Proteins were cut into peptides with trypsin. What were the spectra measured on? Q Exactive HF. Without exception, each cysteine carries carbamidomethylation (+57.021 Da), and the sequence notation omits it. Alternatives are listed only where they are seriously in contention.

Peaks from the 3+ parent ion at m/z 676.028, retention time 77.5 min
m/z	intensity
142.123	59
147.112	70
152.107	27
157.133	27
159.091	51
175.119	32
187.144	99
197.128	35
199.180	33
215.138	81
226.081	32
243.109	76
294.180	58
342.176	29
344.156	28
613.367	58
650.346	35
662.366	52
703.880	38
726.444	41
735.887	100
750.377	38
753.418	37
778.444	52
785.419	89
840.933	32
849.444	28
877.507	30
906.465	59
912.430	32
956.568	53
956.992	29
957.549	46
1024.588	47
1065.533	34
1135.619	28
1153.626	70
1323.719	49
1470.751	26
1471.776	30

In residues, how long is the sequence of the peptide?
It has 17 residues.

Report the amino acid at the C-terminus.
K, lysine.

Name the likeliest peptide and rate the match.
LTNQVM[+15.9949]GIEFVKDQIFK
ID confidence: very high

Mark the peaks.
y12²⁺ at 735.887, a2 at 187.144, y13²⁺ at 785.419, b2 at 215.138, internal NQ at 243.109, y9 at 1153.626, y1 at 147.112, y15²⁺ at 906.465, y2 at 294.180, y11²⁺ at 662.366, y6 at 778.444, y11 at 1323.719, y8 at 1024.588, y12-CH4SO²⁺ at 703.880, y13-CH4SO²⁺ at 753.418, b2-H2O at 197.128, y5 at 650.346, y14-NH3²⁺ at 840.933, y7 at 877.507, internal NQV at 342.176, y16²⁺ at 956.992, y9-H2O at 1135.619, y14²⁺ at 849.444, internal TNQ at 344.156, y12 at 1470.751

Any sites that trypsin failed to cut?
1, namely after K12.

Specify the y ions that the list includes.
y1, y2, y5, y6, y7, y8, y9, y11, y12, y13, y14, y15 and y16.

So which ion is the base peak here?
What appears at m/z 735.887 is y12²⁺, namely the last 12 residues (MGIEFVKDQIFK), charge 2+.